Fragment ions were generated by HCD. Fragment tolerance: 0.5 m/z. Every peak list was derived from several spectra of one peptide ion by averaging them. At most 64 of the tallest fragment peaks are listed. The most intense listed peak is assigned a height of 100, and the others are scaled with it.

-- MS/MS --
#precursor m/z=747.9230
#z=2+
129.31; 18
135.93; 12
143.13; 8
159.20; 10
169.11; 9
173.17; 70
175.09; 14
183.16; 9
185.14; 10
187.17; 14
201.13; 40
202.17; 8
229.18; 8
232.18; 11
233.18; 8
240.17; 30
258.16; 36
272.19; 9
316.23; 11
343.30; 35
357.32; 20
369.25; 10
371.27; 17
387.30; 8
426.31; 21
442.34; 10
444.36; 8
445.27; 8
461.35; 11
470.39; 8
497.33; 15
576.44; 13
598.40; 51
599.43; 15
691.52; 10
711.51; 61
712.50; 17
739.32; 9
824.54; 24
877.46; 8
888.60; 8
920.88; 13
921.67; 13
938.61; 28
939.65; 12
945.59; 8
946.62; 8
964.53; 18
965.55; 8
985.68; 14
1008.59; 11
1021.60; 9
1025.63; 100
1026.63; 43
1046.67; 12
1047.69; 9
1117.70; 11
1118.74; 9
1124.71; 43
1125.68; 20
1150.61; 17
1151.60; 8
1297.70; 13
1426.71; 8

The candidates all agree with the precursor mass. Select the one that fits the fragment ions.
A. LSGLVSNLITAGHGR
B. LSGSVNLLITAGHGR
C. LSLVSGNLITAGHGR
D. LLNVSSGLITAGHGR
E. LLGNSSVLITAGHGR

Chosen: A (LSGLVSNLITAGHGR). Match counts for b and y ions: 16 for A, 13 for B, 11 for C, 9 for D and 9 for E.

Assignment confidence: confident
Marked peaks: a2 (173.17) | y1 (175.09) | b2-H2O (183.16) | b2 (201.13) | y2 (232.18) | b3-H2O (240.17) | b3 (258.16) | a4 (343.30) | y3 (369.25) | b4 (371.27) | y4 (426.31) | a5 (442.34) | b5 (470.39) | y5 (497.33) | y6 (598.40) | y6 iso1 (599.43) | y14++ (691.52) | y7 (711.51) | y7 iso1 (712.50) | y8 (824.54) | y9 (938.61) | y9 iso1 (939.65) | y10-NH3 (1008.59) | y10 (1025.63) | y10 iso1 (1026.63) | y11 (1124.71) | y11 iso1 (1125.68)